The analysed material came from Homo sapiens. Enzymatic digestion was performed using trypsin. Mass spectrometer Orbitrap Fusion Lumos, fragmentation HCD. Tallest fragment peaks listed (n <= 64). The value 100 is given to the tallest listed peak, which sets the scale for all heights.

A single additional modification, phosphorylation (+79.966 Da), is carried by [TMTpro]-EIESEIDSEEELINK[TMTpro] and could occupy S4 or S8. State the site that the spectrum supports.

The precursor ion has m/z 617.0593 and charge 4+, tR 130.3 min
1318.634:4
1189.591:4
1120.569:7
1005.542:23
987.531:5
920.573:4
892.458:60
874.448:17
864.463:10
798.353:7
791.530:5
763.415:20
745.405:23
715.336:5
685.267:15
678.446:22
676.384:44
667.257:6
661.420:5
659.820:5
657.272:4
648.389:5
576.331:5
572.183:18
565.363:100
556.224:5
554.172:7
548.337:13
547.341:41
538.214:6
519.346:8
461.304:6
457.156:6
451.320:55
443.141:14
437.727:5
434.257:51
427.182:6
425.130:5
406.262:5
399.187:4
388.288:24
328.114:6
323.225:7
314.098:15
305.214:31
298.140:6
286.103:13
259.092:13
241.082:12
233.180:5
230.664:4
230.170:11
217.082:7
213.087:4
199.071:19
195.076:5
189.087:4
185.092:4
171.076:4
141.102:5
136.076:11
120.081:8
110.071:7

S8 carries the modification: [TMTpro]-EIESEIDS[Phospho]EEELINK[TMTpro]. Ion evidence (b4+ at 763.415, b5+ at 892.458 and b6+ at 1005.542) fits S8, not S4.

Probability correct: 99%
Assignments: 451.32 [y1+], 565.36 [y2+], 678.45 [y3+], 791.53 [y4+], 920.57 [y5+], 434.26 [b1+], 547.34 [b2+], 676.38 [b3+], 763.42 [b4+], 892.46 [b5+], 1005.54 [b6+], 1120.57 [b7+], 548.34 [y2-NH3+], 661.42 [y3-NH3+], 745.41 [b4-H2O+], 874.45 [b5-H2O+], 987.53 [b6-H2O+], 1189.59 [b8-H3PO4+], 1318.63 [b9-H3PO4+], 406.26 [a1+], 519.35 [a2+], 648.39 [a3+], 864.46 [a5+], 189.09 [internal ES-CO], 199.07 [internal ES-H2O], 217.08 [internal ES], 241.08 [internal EE-H2O], 259.09 [internal EE], 305.21 [intact tag]